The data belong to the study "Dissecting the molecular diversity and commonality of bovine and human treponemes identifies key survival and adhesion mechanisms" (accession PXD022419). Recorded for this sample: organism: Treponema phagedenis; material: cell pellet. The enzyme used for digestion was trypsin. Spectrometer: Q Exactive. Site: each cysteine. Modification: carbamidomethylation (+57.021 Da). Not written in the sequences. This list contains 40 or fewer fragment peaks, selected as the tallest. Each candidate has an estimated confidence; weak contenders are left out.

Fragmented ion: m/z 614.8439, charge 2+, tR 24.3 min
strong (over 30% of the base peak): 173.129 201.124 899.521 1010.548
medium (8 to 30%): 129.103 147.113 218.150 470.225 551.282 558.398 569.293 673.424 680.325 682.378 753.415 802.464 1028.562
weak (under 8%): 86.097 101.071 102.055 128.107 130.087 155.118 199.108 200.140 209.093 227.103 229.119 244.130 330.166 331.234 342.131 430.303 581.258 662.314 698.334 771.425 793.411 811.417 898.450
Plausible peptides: {"TVEPEDKVIAK": "99%"}
PTMs: none | Molecular formula: C54H93N13O19 | Precursor error: +1.8 ppm | Cleavages seen: 9 of 10 | Measured neutral mass: 1227.673 Da | Order not fixed by the main ion series: T1-V2
Peak annotations: 899.521 -> y8; 173.129 -> a2; 1010.548 -> y9-18; 201.124 -> b2; 569.293 -> int(PEDKV); 682.378 -> int(PEDKVI); 1028.562 -> y9; 470.225 -> int(PEDK); 129.103 -> y1-18; 218.150 -> y2; 147.113 -> y1; 558.398 -> y5; 673.424 -> y6; 802.464 -> y7; 130.087 -> y1-17; 330.166 -> b3; 430.303 -> y4; 331.234 -> y3; 342.131 -> int(PED); 102.055 -> imm. E; 86.097 -> imm. L/I; 229.119 -> int(VE); 199.108 -> int(EP-28); 898.450 -> b8; 227.103 -> int(EP); 244.130 -> int(DK); 209.093 -> int(EP-18); 200.140 -> y2-18